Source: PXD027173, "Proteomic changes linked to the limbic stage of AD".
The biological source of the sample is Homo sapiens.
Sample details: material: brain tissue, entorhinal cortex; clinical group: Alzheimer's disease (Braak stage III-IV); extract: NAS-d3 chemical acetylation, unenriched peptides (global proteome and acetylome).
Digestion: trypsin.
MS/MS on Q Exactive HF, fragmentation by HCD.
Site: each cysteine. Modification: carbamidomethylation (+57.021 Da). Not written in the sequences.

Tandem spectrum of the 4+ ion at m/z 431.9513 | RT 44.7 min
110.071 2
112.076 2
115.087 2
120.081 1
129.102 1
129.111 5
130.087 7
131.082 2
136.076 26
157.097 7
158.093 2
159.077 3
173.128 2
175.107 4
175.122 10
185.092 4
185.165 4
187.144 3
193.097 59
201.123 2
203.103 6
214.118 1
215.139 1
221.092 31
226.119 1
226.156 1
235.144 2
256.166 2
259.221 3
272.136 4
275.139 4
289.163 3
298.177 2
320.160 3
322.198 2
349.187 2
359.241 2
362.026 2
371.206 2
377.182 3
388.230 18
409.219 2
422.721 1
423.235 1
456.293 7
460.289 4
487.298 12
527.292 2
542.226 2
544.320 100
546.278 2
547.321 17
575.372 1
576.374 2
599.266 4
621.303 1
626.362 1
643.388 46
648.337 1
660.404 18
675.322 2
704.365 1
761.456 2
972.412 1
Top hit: LVEDAPQCHEHFSR
ID confidence: 0.90
Modified residues: only the fixed ones | Elemental formula: C73H109N23O24S | Calculated mass: 1723.7737 Da | Share of listed intensity explained: 7% | Bonds covered: 6 of 13 | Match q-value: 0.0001 | Source protein: Carnosine synthase 1 (CARNS1, A5YM72) | Organism: Homo sapiens | Stretches of unproven order: L1-A5, P6-Q7, C8-H9, F12-S13
Annotated peaks: 175.122 -> y1 | 185.165 -> a2 | 599.266 -> y9++ | 110.071 -> H immonium | 675.322 -> y5 | 546.278 -> y4 | 158.093 -> y1-NH3 | 409.219 -> y3 | 542.226 -> y8-NH3++ | 120.081 -> F immonium | 972.412 -> y7
Probably co-isolated: GYVGVVNR, 2+, precursor 432.24. Ions: 221.092 -> b2 | 289.163 -> y2 | 320.160 -> b3 | 377.182 -> b4 | 388.230 -> y3 | 487.298 -> y4 | 544.320 -> y5 | 643.388 -> y6